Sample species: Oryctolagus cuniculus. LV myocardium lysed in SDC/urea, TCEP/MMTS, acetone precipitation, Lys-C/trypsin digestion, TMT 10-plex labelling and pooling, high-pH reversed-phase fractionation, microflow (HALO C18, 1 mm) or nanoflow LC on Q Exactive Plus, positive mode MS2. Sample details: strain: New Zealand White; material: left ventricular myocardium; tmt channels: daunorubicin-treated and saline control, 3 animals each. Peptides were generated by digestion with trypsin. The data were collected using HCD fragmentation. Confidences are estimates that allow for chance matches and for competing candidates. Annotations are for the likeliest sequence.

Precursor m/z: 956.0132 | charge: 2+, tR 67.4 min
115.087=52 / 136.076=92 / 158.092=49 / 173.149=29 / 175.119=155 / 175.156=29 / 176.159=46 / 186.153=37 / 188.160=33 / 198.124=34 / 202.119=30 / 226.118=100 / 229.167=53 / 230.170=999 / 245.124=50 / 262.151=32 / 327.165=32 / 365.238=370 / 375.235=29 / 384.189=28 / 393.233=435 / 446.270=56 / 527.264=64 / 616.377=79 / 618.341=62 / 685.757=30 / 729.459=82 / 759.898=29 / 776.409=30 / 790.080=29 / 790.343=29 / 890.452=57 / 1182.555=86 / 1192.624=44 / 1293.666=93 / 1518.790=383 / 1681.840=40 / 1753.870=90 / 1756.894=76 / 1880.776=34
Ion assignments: y1 at 175.119 | y2 at 262.151 | y3 at 375.235 | y4 at 446.270 | y6 at 616.377 | y7 at 729.459 | y7(2+) at 365.238 | y11 at 1192.624 | y12 at 1293.666 | y14 at 1518.790 | y14(2+) at 759.898 | b1 at 393.233 | b3 at 618.341 | b5 at 776.409 | b6 at 890.452 | b8 at 1182.555 | y1-NH3 at 158.092 | y2-NH3 at 245.124 | int PQ-CO at 198.124 | int PQ at 226.118 | int PQT at 327.165 | int PQTG at 384.189 | imm(Y) at 136.076 | whole tag at 230.170
Peptide: (+229.16)-YPQTGNYELAVALSR
Confidence in the match: 0.99
Elemental formula: C83[13C]4H136N21[15N]O26; Share of listed intensity explained: 83%; Backbone bonds with an ion: 11 of 14; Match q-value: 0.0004; Protein: Dolichyl-diphosphooligosaccharide--protein glycosyltransferase 48 kDa subunit (DDOST, A0A5F9CA62); Position in protein: 266-280; Species: Oryctolagus cuniculus; Neutral mass: 1910.012 Da